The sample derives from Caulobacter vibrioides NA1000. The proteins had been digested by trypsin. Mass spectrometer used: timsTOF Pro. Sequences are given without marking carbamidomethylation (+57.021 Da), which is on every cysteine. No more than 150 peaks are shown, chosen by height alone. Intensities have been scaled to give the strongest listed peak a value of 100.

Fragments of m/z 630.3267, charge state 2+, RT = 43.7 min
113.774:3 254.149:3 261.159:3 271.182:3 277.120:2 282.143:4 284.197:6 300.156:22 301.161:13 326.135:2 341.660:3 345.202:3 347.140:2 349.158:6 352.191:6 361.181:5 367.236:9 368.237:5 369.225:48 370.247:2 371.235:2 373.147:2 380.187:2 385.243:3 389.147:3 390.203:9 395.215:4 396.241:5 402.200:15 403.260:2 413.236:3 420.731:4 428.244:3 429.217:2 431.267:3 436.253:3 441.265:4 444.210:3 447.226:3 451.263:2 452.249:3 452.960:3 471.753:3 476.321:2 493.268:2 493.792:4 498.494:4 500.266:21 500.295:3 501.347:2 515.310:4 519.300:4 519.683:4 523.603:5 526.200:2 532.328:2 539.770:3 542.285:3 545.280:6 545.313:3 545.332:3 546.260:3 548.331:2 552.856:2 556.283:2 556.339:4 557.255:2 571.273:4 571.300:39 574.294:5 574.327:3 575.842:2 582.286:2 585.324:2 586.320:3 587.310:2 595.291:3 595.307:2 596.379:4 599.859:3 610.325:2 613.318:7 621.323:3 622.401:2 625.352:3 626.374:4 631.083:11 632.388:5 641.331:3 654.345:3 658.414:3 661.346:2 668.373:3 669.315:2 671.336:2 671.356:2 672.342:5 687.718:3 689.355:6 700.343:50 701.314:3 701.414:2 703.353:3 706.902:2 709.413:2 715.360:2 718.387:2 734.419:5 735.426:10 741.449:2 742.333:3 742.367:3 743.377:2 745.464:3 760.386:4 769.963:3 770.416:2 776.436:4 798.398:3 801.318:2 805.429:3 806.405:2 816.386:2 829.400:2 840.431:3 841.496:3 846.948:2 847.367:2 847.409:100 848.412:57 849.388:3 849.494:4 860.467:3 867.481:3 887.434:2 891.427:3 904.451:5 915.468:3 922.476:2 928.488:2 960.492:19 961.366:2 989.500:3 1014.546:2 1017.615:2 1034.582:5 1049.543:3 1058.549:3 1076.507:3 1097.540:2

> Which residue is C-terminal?
The residue is arginine (R).

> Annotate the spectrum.
369.225 y3, 500.266 y4, 571.300 y5, 700.343 y6, 847.409 y7, 960.492 y8, 300.156 b3, 413.236 b4, 689.355 b6, 760.386 b7, 891.427 b8, 352.191 y3-NH3, 829.400 y7-H2O, 471.753 y8-H2O++, 282.143 b3-H2O, 671.336 b6-H2O, 742.367 b7-H2O, 385.243 a4, 621.323 parent-H2O++, 261.159 int LF, 277.120 int FE, 284.197 int GLL, 390.203 int LFE, 431.267 int GLLF, 743.377 b7-H2O isotope, 848.412 y7 isotope

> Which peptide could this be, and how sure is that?
EGLLFEAMPPR (very strong)